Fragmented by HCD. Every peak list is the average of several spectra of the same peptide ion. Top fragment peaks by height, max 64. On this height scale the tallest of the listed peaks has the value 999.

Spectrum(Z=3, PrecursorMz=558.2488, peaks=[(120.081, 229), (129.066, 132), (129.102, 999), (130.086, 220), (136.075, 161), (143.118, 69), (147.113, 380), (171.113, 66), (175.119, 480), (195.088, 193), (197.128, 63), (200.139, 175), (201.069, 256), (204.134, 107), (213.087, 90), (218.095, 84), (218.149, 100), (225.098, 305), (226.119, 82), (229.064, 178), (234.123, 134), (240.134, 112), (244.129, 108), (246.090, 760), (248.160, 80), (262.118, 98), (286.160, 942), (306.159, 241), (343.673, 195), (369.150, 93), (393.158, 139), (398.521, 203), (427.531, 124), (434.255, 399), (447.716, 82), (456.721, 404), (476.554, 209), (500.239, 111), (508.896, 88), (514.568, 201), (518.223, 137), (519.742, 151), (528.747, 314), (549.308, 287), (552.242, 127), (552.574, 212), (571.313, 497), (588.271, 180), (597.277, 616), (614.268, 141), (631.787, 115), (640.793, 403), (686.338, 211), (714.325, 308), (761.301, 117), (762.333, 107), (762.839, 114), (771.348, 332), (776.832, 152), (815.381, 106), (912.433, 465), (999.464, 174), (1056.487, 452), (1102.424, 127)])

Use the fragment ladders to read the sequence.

The neutral mass is 1671.725 Da for the 3+ precursor at m/z 558.2488.

y ions in order from the C-terminus, measured from water plus a proton (19.018):
y1 175.119: +156.101 = R
y2 306.159: +131.040 = M
y3 434.255: +128.096 = K
y4 571.313: +137.058 = H
y5 686.338: +115.025 = D
y6 815.381: +129.043 = E
y7 912.433: +97.052 = P
y8 999.464: +87.031 = S
y9 1056.487: +57.023 = G
Interval from the last y ion to the full peptide (MH+): 616.24 = a stretch of undetermined residues

For the b series, read from the N-terminus and start from a proton (1.007):
b2 246.090: +245.083 = a gap that may be M + N (this step gives no order)
b3 393.158: +147.068 = F
b ion 761.301: +368.143 = a stretch of undetermined residues
b ion 1102.424: +341.123 = a stretch of undetermined residues

The complement of y 1056.487 lies 224.09 from b 393.158: a gap that may be H + S (this step gives no order)

Partial sequence: [gap 245.083]F[gap 224.09]GSPEDHKMR.

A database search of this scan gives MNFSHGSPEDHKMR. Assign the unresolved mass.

245.083 Da is MN, whose residues add up to 245.083.
224.09 Da is SH, whose residues add up to 224.091.
The peptide's calculated mass is 1671.725 Da.

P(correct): 0.99
Annotation: 120.08: imm(F); 175.12: y1; 195.09: int HG; 218.10: a2; 225.10: int SH; 229.06: b2-NH3; 234.12: int NF-CO; 246.09: b2; 262.12: int NF; 286.16: y4²⁺; 306.16: y2; 343.67: y5²⁺; 369.15: int SHGS; 393.16: b3; 427.53: y11³⁺; 434.26: y3; 447.72: y7-H2O²⁺; 456.72: y7²⁺; 476.55: y12³⁺; 500.24: y8²⁺; 514.57: y13³⁺; 519.74: y9-H2O²⁺; 528.75: y9²⁺; 552.24: prec-H2O³⁺; 552.57: prec-NH3³⁺; 571.31: y4; 588.27: y10-H2O²⁺; 597.28: y10²⁺; 631.79: y11-H2O²⁺; 640.79: y11²⁺; 686.34: y5; 714.33: y12²⁺; 761.30: b7; 762.84: y13-NH3²⁺; 771.35: y13²⁺; 815.38: y6; 912.43: y7; 999.46: y8; 1056.49: y9; 1102.42: b10